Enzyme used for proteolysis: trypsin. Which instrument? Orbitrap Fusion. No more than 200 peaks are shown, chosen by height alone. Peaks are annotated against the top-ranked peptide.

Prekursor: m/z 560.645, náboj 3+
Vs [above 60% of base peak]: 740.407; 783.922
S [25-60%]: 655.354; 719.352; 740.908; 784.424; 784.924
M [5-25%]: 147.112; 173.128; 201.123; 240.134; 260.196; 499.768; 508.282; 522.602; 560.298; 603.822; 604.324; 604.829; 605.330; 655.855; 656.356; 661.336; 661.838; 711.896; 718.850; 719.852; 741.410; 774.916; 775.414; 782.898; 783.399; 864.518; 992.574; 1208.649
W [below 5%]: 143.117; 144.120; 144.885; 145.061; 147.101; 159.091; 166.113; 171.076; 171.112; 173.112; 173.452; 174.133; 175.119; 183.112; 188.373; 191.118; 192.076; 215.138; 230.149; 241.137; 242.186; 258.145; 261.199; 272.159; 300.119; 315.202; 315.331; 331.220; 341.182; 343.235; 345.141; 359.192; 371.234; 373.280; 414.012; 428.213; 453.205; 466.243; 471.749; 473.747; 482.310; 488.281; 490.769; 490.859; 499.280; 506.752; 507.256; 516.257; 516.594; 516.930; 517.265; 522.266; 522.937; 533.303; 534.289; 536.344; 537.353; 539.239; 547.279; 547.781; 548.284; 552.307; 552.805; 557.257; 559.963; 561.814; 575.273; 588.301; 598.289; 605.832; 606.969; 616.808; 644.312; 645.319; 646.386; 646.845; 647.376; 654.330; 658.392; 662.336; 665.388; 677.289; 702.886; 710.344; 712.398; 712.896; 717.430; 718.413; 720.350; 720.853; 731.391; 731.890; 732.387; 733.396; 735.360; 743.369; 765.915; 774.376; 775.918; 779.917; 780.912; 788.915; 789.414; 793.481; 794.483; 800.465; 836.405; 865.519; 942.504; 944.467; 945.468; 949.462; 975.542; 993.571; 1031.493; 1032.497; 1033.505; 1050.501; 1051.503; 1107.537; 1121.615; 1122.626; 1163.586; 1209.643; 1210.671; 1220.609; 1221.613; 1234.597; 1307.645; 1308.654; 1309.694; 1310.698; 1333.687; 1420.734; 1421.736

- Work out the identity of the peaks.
  - 147.112: y1
- 260.196: y2
- 373.280: y3
- 536.344: y4
- 665.388: y5
- 793.481: y6
- 864.518: y7
- 992.574: y8
- 1121.615: y9
- 1208.649: y10
- 604.829: y10(2+)
- 1309.694: y11
- 655.354: y11(2+)
- 711.896: y12(2+)
- 740.407: y13(2+)
- 783.922: y14(2+)
- 201.123: b2
- 258.145: b3
- 1307.645: b12
- 654.330: b12(2+)
- 1420.734: b13
- 242.186: y2-18
- 647.376: y5-18
- 975.542: y8-17
- 488.281: y8-17(2+)
- 552.307: y9-18(2+)
- 646.845: y11-17(2+)
- 702.886: y12-18(2+)
- 774.916: y14-18(2+)
- 183.112: b2-18
- 240.134: b3-18
- 173.128: a2
- 230.149: a3
- 143.117: int(GL-28)
- 145.061: int(SG)
- 171.112: int(GL)
- 215.138: int(LT)
- 272.159: int(GLT)
- 345.141: int(SEQ)
- 359.192: int(SGLT)
- 534.289: int(KEYL)
- 144.120: int(GL-28) isotope
- 174.133: a2 isotope
- 241.137: b3-18 isotope
- 261.199: y2 isotope
- 552.805: y9-18(2+) isotope
- 605.330: y10(2+) isotope
- 605.832: y10(2+) 2nd isotope
- 655.855: y11(2+) isotope
- 656.356: y11(2+) 2nd isotope
- 712.398: y12(2+) isotope
- 712.896: y12(2+) 2nd isotope
- 740.908: y13(2+) isotope
- 741.410: y13(2+) 2nd isotope
- 775.414: y14-18(2+) isotope
- 775.918: y14-18(2+) 2nd isotope
- 784.424: y14(2+) isotope
- 784.924: y14(2+) 2nd isotope
- 794.483: y6 isotope
- 865.519: y7 isotope
- 993.571: y8 isotope
- 1122.626: y9 isotope
- 1209.643: y10 isotope
- 1308.654: b12 isotope
- 1310.698: y11 isotope
- 1421.736: b13 isotope

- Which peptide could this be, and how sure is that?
    ISGLTSEQAKEYLLK, 0.99